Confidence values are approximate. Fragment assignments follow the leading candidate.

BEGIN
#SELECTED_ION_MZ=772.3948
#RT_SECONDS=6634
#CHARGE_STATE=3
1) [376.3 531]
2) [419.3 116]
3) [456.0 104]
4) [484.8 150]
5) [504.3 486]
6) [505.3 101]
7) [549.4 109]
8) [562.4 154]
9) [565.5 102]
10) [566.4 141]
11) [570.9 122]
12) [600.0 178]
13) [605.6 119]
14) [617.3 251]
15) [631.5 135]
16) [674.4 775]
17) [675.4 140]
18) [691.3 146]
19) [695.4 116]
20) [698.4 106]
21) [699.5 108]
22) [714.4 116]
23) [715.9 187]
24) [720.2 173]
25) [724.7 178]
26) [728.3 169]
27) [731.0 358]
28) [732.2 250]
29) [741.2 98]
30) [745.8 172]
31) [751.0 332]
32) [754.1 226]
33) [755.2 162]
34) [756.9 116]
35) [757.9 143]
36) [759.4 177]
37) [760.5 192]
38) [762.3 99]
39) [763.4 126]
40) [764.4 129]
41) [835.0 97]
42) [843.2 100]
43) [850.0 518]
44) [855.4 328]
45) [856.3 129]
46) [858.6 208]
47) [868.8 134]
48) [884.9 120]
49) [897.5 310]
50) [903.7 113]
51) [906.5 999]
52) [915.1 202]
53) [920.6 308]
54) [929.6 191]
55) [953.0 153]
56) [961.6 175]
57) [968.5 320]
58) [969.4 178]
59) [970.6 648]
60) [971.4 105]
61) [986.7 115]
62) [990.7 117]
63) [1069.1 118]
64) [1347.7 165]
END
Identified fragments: y1 376.3 | y2 504.3 | y3 617.3 | y4 764.4 | y8 1347.7 | y8(2+) 674.4 | y9(2+) 731.0 | y12(2+) 858.6 | b9 855.4 | b10 968.5 | b10(2+) 484.8 | b15(2+) 850.0 | b16(2+) 906.5 | b17(2+) 970.6 | b9-18(2+) 419.3 | b16-18(2+) 897.5 | b17-18(2+) 961.6 | y2+i 505.3 | b9+i 856.3 | b10+i 969.4
Best hit: RADGEAPSALPYC(cam)YFLQK(tmt)
Estimated confidence: fairly high
Mods: carbamidomethylation on C13 and a TMT 6/10/11-plex tag on K18; Chemical formula: C102[13C]4H160N25[15N]O30S; Monoisotopic mass: 2314.1619 Da; Error: +0.3 ppm; Bonds covered: 7 of 17; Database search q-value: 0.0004; Organism: Homo sapiens; Precursor neutral mass: 2314.163 Da; Residues whose order the peaks leave open: R1-A6, P7-A9, P11-Y14

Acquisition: Sample origin: Homo sapiens. The sample: strain: SH-SY5Y; material: cell lysate; extract: streptavidin enrichment of probe-labelled proteins. The digestion used trypsin. Data were collected with CID fragmentation on Orbitrap Fusion Lumos. Fragment masses are of low resolution, good to about 0.5 m/z.